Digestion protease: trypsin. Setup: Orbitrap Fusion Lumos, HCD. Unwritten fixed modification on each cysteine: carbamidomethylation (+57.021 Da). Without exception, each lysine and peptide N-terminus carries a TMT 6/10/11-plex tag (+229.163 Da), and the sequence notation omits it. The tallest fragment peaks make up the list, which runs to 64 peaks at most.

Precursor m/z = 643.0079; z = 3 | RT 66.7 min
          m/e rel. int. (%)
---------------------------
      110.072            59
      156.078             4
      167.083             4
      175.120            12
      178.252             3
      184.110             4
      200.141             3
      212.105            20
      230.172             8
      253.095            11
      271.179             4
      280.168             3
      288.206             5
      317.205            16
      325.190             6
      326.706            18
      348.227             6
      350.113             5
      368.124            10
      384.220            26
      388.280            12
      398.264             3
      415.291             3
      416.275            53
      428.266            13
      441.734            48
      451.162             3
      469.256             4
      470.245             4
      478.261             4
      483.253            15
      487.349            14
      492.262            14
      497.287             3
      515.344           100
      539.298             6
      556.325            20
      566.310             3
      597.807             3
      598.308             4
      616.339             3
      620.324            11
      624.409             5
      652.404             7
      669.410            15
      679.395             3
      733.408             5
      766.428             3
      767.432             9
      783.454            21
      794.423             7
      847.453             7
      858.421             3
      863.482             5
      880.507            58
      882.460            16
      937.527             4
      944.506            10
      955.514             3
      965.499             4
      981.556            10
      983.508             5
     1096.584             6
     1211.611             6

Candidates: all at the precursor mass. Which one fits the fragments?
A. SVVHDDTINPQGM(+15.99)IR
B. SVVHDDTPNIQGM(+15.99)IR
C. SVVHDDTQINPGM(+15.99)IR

B. A count of matched b and y ions gives 16 for A, 18 for B and 14 for C.

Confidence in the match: 99%
Explained peaks: y1+ = 175.120; y2+ = 288.206; y4+ = 492.262; y5+ = 620.324; y6+ = 733.408; y7+ = 847.453; y8+ = 944.506; b1+ = 317.205; b2+ = 416.275; b3+ = 515.344; b4+ = 652.404; b4++ = 326.706; b5+ = 767.432; b5++ = 384.220; b6+ = 882.460; b6++ = 441.734; b7+ = 983.508; b9++ = 597.807; y2-NH3+ = 271.179; y4-CH4SO+ = 428.266; y5-CH4SO+ = 556.325; y6-CH4SO+ = 669.410; y7-CH4SO+ = 783.454; y8-CH4SO+ = 880.507; y9-CH4SO+ = 981.556; y10-CH4SO+ = 1096.584; y11-CH4SO+ = 1211.611; b2-H2O+ = 398.264; b7-H2O+ = 965.499; b7-H2O++ = 483.253; a2+ = 388.280; a3+ = 487.349; a4+ = 624.409; a7+ = 955.514; int. PN-CO = 184.110; int. PN = 212.105; int. HD = 253.095; int. PNI = 325.190; int. HDD = 368.124; immonium H = 110.072; whole tag = 230.172; b9++ isotope = 598.308